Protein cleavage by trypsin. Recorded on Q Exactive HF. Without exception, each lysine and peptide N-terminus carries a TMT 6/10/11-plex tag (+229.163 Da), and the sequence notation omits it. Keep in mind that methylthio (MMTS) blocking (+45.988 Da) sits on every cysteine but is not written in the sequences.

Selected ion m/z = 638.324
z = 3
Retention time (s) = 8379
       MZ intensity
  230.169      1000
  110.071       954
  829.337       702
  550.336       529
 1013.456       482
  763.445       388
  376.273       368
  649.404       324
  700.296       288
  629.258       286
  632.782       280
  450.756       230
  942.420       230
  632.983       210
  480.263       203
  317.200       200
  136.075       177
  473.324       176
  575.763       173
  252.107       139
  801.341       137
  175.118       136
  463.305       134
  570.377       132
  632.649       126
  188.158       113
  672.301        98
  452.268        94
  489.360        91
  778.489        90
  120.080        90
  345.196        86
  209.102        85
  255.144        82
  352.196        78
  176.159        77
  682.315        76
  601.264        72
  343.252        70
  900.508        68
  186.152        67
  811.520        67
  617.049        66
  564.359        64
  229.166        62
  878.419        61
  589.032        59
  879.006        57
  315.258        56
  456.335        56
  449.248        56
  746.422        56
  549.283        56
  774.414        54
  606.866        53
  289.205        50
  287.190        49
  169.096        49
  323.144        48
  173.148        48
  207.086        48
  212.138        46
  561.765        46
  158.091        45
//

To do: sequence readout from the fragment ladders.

The precursor at m/z 638.324 with charge 3+ has a neutral mass of 1911.950 Da.

The y-ion series, read from the C-terminus, with a start of 19.018 (water plus a proton):
y1 376.273: +357.255 = K(+229.16)
y2 463.305: +87.032 = S
y3 550.336: +87.031 = S
y4 649.404: +99.068 = V
y5 763.445: +114.041 = N
y6 900.508: +137.063 = H
The last y ion falls 1012.45 short of MH+, which corresponds to a gap that this step does not resolve

b series from the N-terminal end, starting value H+ (1.007):
b1 317.200: +316.193 = S with the terminal +229.16
b2 480.263: +163.063 = Y
b3 629.258: +148.995 = C(+45.99)
b4 700.296: +71.038 = A
b5 829.337: +129.041 = E
b6 942.420: +113.083 = L/I
b7 1013.456: +71.036 = A

Assigned peptide SYCAEIAHNVSSK, theoretical mass 1911.959 Da. Telling L from I takes more than these masses.

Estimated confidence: firm, 99%
Peak assignments: 376.273 (y1); 463.305 (y2); 550.336 (y3); 649.404 (y4); 763.445 (y5); 900.508 (y6); 450.756 (y6^2+); 317.200 (b1); 480.263 (b2); 629.258 (b3); 700.296 (b4); 829.337 (b5); 942.420 (b6); 1013.456 (b7); 575.763 (b8^2+); 632.782 (b9^2+); 682.315 (b10^2+); 746.422 (y5-17); 289.205 (a1); 452.268 (a2); 601.264 (a3); 672.301 (a4); 801.341 (a5); 632.649 (parent-17^3+); 209.102 (int. AH); 252.107 (int. HN); 323.144 (int. AHN); 110.071 (immonium H); 136.075 (immonium Y); 230.169 (whole tag); 632.983 (parent-17^3+ isotope)